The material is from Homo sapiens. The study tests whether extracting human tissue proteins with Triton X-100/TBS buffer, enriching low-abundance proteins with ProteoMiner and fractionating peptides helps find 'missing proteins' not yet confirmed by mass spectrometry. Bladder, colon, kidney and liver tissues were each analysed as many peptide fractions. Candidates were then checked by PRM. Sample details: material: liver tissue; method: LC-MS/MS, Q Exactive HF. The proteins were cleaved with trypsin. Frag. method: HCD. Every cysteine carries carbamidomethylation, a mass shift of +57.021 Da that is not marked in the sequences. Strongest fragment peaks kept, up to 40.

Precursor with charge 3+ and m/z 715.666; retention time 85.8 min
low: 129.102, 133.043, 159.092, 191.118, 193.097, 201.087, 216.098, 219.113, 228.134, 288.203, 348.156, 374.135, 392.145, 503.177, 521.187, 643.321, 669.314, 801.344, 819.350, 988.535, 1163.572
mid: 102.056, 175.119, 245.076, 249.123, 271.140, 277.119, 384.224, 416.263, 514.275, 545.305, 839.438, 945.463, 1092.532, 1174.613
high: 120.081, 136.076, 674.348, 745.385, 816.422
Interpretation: EDFELQGYAFEAAEEQLR
P(correct): 0.99
Modifications: none | Chemical formula: C95H137N23O34 | Calculated monoisotopic mass: 2143.9698 Da | Backbone bonds with an ion: 14 of 17 | From protein: Beta-ureidopropionase (UPB1, Q9UBR1) | Taxon: Homo sapiens | Observed mass: 2143.976 Da
Annotated peaks:
120.081  immonium F
136.076  immonium Y
816.422  y7
745.385  y6
674.348  y5
175.119  y1
277.119  FE internal
945.463  y8
545.305  y4
102.056  a1
1092.532  y9
416.263  y3
245.076  b2
249.123  FE-CO internal
1163.572  y10
374.135  b3-H2O
503.177  b4-H2O
191.118  AF-CO internal
288.203  y2
219.113  AF internal
201.087  EA internal
348.156  AFE internal
521.187  b4
801.344  b7-H2O
819.350  b7
392.145  b3